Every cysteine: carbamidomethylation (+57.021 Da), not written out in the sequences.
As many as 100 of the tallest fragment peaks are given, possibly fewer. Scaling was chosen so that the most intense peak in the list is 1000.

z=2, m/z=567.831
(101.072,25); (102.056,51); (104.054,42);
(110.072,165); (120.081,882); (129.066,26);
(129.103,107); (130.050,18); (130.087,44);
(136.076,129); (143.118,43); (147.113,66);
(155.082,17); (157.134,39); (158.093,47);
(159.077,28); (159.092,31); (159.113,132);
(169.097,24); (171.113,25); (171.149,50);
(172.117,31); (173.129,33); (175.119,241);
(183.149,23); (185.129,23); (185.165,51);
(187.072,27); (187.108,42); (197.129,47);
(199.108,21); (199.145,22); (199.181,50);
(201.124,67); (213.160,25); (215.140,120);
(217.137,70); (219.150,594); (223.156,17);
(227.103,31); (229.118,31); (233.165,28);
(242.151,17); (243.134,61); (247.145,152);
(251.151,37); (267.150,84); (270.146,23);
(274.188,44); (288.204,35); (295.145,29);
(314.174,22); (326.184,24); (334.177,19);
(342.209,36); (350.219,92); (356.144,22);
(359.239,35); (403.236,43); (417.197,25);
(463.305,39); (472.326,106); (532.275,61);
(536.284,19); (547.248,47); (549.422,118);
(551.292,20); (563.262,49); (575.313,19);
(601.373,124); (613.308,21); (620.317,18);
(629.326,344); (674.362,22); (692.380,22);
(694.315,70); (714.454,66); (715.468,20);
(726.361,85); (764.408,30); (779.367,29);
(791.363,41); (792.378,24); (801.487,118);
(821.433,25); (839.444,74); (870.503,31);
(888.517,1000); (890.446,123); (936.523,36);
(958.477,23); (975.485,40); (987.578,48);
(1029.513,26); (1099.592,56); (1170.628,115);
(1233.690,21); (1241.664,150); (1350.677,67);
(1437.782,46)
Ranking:
* FVSSLELALR: 0.99
Matched intensity: 53%
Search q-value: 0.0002
Ions assigned: imm E at 102.056 | imm F at 120.081 | internal LA-CO at 157.134 | y1-NH3 at 158.093 | internal VS-CO at 159.113 | internal VS-H2O at 169.097 | internal SL-CO at 173.129 | y1 at 175.119 | internal LA at 185.129 | internal VS at 187.108 | internal SL at 201.124 | internal LE-CO at 215.140 | a2 at 219.150 | internal LE at 243.134 | b2 at 247.145 | y2 at 288.204 | internal ELA at 314.174 | b3 at 334.177 | y3 at 359.239 | internal SSLE at 417.197 | y4 at 472.326 | y5 at 601.373 | y6 at 714.454 | y7 at 801.487 | y8-H2O at 870.503 | y8 at 888.517 | y9 at 987.578

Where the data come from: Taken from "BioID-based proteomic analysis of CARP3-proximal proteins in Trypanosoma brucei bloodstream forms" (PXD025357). Taxon: Trypanosoma brucei. Protease used: trypsin. Source instrument: Q Exactive. Multiply charged fragments may be listed at their singly charged m/z, since the data were charge-deconvoluted.